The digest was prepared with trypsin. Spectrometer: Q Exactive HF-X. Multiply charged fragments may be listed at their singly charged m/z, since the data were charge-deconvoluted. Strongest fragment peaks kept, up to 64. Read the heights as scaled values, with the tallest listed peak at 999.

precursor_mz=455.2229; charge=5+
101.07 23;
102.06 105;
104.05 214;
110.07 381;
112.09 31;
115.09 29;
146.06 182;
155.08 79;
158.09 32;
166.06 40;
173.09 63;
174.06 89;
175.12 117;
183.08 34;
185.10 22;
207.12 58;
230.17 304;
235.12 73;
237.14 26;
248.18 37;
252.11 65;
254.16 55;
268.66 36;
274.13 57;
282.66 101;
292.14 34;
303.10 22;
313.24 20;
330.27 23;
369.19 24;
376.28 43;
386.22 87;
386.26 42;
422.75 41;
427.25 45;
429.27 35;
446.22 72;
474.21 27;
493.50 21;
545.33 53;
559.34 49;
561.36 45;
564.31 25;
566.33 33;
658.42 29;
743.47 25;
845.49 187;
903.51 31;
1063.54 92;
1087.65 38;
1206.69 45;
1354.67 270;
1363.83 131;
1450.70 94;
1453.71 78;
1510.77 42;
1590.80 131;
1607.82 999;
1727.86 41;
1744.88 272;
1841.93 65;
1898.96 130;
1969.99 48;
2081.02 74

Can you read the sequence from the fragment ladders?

The precursor, m/z 455.2229 with charge state 5+, has neutral mass 2271.078 Da.

y series, read from the C-terminus, starting from water plus a proton (19.018):
y1 175.12: +156.10 = R
y? 386.22: +211.10 = a gap that could be N + P
y? 743.47: +357.25 = K(+229.16)
y? 903.51: +160.04 = C(+57.02)
y? 1063.54: +160.03 = C(+57.02)
y? 1354.67: +291.13 = a gap that could be Q + Y
y? 1510.77: +156.10 = R
y? 1607.82: +97.05 = P
y? 1744.88: +137.06 = H
y? 1841.93: +97.05 = P
y? 1898.96: +57.03 = G
y? 1969.99: +71.03 = A
MH+ - last y ion: 302.10 = an unread stretch

The b ions, taken from the N-terminus, build up from a proton (1.007):
b1 174.06: +173.05 = M with the terminal +42.01
b2 303.10: +129.04 = E

The steps fix [Acetyl]-MEAGPHPR[291.13 Da]C[Carbamidomethyl]C[Carbamidomethyl]K[TMT6plex][211.10 Da]R, where a mass stands for residues that they leave open.

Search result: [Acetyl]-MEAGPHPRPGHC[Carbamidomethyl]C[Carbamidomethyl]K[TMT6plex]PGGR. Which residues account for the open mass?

PGH weighs 291.133, for the gap of 291.13.
PGG weighs 211.096, for the gap of 211.10.
The peptide's calculated mass is 2271.077 Da.

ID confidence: 0.99
Assignments: 175.12 y1+; 386.22 y4+; 743.47 y5+; 903.51 y6+; 1063.54 y7+; 1354.67 y10+; 1510.77 y11+; 1607.82 y12+; 1744.88 y13+; 1841.93 y14+; 1898.96 y15+; 1969.99 y16+; 174.06 b1+; 303.10 b2+; 158.09 y1-NH3+; 369.19 y4-NH3+; 1590.80 y12-NH3+; 1727.86 y13-NH3+; 2081.02 y17-H2O+; 146.06 a1+; 155.08 internal GP; 207.12 internal PH-CO; 235.12 internal PH; 254.16 internal PR; 292.14 internal GPH; 102.06 immonium E; 104.05 immonium M; 110.07 immonium H; 112.09 immonium R-NH3; 230.17 tag ion